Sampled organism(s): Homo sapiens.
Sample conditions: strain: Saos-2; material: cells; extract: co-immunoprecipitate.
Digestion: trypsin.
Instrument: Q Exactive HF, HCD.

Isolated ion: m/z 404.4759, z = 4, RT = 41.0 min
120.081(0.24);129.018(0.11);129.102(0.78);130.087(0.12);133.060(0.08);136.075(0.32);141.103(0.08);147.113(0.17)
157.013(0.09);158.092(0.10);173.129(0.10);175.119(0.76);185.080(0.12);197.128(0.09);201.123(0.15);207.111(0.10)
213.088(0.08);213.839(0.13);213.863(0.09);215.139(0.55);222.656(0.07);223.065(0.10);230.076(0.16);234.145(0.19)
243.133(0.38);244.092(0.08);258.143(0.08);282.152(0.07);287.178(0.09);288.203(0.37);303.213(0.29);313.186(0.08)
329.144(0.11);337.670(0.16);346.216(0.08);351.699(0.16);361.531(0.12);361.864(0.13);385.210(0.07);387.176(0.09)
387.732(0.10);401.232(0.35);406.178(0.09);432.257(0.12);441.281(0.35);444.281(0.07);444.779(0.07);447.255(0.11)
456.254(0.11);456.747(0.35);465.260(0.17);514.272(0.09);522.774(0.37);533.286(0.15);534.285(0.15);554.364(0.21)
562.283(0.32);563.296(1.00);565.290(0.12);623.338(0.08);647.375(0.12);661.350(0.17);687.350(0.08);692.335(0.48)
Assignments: y1 +R = 175.12; y3++ +LR = 222.66; y4++ +E = 287.18; y5++ +E = 351.70; y6++ +V = 401.23; y7++ +Q = 465.26; y8++ +D = 522.77; y11++ +ETV = 687.35; y1-NH3 = 158.09; y7-H2O++ = 456.25; y7-NH3++ = 456.75
Likeliest peptide: IKETVDQVEELRR
Confidence: 0.99
Close rivals: nothing close
Mods: none
Elemental formula: C68H119N21O24
Calculated mass: 1613.8737 Da
Matched intensity: 21%
Cleavages seen: 8 of 12
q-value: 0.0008
From protein: Cytoplasmic dynein 1 heavy chain 1 (DYNC1H1, Q14204)
Order not shown by the fragments: I1-K2, E3-V5, L11-R12